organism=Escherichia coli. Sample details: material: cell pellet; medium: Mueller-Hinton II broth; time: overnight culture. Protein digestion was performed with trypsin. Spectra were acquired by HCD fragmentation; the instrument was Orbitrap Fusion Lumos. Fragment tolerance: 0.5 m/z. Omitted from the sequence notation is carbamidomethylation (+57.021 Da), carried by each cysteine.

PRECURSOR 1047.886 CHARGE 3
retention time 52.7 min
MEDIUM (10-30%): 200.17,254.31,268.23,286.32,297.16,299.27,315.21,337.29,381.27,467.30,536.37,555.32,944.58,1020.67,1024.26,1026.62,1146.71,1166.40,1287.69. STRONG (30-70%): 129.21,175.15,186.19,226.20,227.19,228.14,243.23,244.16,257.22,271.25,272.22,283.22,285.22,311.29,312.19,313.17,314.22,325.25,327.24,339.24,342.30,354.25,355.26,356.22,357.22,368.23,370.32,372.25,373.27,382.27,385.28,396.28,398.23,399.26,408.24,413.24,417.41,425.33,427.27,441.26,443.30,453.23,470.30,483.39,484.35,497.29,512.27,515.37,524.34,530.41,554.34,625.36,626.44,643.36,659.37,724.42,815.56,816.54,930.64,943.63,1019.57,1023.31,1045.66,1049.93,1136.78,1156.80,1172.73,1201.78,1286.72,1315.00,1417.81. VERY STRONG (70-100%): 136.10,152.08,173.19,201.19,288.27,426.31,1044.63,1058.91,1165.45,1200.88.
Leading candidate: SLATAAGAVAGGVAGQGVQSAMNKTQGVELEIR
Estimated probability: 0.99
Chemical formula: C131H225N41O46S
Calculated monoisotopic mass: 3140.6248 Da
Backbone bonds with an ion: 21 of 32
Precursor neutral mass: 3140.636 Da
Assigned peaks: 173.19 [a2], 175.15 [y1], 201.19 [b2], 254.31 [b3-H2O], 272.22 [b3], 288.27 [y2], 417.41 [y3], 515.37 [b6], 530.41 [y4], 643.36 [b8], 659.37 [y5], 815.56 [y7], 816.54 [y7+i], 930.64 [y17²⁺], 943.63 [y8], 944.58 [y8+i], 1023.31 [y19²⁺], 1026.62 [b13], 1044.63 [y9], 1045.66 [y9+i], 1058.91 [y20²⁺], 1136.78 [y22²⁺], 1165.45 [y23²⁺], 1172.73 [y10], 1200.88 [y24²⁺], 1286.72 [y11], 1287.69 [y11+i], 1417.81 [y12]